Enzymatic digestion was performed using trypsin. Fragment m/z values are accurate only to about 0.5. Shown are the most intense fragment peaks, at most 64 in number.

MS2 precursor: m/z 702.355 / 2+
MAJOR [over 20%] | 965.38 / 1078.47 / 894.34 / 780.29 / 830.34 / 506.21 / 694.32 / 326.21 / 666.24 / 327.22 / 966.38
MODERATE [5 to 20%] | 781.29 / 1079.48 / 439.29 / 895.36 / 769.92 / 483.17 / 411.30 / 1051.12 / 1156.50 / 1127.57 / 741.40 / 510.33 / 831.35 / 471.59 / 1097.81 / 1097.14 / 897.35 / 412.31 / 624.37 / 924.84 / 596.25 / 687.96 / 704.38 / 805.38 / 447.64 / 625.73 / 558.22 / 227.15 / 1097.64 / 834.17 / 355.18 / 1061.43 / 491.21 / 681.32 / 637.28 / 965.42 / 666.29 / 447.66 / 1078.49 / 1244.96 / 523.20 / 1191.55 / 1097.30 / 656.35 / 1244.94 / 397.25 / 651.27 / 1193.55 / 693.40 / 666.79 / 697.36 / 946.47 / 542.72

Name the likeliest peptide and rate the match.
LVIIANNC[Carbamidomethyl]SPM[Oxidation]R
Confidence in the match: 99%

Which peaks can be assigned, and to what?
506.21: y_4
666.24: y_5
780.29: y_6
894.34: y_7
447.64: y_7²⁺
965.38: y_8
483.17: y_8²⁺
1078.47: y_9
1191.55: y_10
596.25: y_10²⁺
326.21: b_3
439.29: b_4
510.33: b_5
624.37: b_6
1061.43: y_9-NH3
411.30: a_4
693.40: parent-H2O²⁺
895.36: y_7 iso1

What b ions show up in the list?
b3, b4, b5 and b6.

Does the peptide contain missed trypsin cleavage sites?
The peptide contains none.